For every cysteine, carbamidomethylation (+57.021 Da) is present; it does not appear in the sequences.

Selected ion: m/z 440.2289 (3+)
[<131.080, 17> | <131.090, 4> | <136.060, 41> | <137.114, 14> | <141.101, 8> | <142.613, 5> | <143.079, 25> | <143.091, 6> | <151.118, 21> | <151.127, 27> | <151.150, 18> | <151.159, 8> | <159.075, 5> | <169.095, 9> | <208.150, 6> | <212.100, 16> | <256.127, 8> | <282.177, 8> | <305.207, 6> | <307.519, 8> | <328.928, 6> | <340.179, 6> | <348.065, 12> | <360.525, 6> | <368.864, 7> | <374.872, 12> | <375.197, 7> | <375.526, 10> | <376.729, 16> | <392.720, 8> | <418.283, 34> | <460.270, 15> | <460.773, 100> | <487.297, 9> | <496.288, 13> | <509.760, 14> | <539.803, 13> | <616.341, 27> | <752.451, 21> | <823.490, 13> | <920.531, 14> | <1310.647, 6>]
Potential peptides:
#1 AASAPAK[Label:13C(6)15N(2)]ES[Phospho]PR[Label:13C(6)15N(4)]K[Label:13C(6)15N(2)] 99%
Mods: a heavy SILAC label on K7, phosphorylation on S9, a heavy SILAC label on R11 and a heavy SILAC label on K12 | Error: -0.3 ppm | Explained intensity: 62% | Bond coverage: 3 of 11 | From protein: Treacle protein (TCOF1, Q13428) | Species: Homo sapiens | Stretches of unproven order: S3-A4, P5-S9, P10-K12
Assigned peaks: 131.080 -> AS-CO internal, 137.114 -> y1-H2O, 141.101 -> AP-CO internal, 143.079 -> b2, 159.075 -> AS internal, 169.095 -> AP internal, 208.150 -> AK[Label:13C(6)15N(2)] internal, 212.100 -> b3-H2O, 256.127 -> SAP internal, 305.207 -> PAK[Label:13C(6)15N(2)] internal, 376.729 -> y6-H3PO4^2, 418.283 -> y3, 460.773 -> y8-H3PO4^2, 487.297 -> y4-H3PO4, 496.288 -> y9-H3PO4^2, 509.760 -> y8^2, 539.803 -> y10-H3PO4^2, 616.341 -> y5-H3PO4, 752.451 -> y6-H3PO4, 823.490 -> y7-H3PO4, 920.531 -> y8-H3PO4

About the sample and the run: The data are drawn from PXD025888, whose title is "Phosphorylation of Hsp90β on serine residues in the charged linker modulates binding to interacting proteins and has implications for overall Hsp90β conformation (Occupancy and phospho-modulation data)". In terms of species, the sample is from Homo sapiens. Tandem mass spectra were obtained on Orbitrap Fusion.